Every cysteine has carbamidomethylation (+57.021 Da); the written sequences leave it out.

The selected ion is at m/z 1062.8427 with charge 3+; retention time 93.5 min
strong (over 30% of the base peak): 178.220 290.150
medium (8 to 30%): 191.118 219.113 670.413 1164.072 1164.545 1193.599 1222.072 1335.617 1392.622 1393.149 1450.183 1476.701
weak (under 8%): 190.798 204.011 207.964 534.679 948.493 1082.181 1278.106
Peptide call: AFALNDLDDYEK(+114.04)HFTVMNYDPDVVLK
Posterior probability: 0.90
Other candidates: none
Elemental formula: C144H212N34O46S
From protein: Tubulin--tyrosine ligase-like protein 12 (TTLL12, Q14166)
Organism: Homo sapiens
Measured neutral mass: 3185.506 Da
Order not fixed by the main ion series: A1-F2, L7-D8, D9-V16, M17-N18, Y19-D20, P21-K26
Ions assigned:
290.150,b3
670.413,y6
219.113,b2
1392.622,y22(2+)
1193.599,y10
191.118,a2
1335.617,y21(2+)
1164.072,y18(2+)
1278.106,y20(2+)
948.493,y8

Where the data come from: Derived from Homo sapiens. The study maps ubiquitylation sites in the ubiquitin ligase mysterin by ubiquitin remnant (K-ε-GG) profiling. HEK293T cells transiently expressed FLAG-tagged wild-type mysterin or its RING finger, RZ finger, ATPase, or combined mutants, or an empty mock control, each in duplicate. Sample conditions: strain: HEK293T; material: cells; genotype: mysterin wild type overexpression; extract: K-ε-GG ubiquitin remnant peptide enrichment. Enzyme used for proteolysis: trypsin. Fragment spectra were generated by HCD and measured on Orbitrap Fusion Lumos.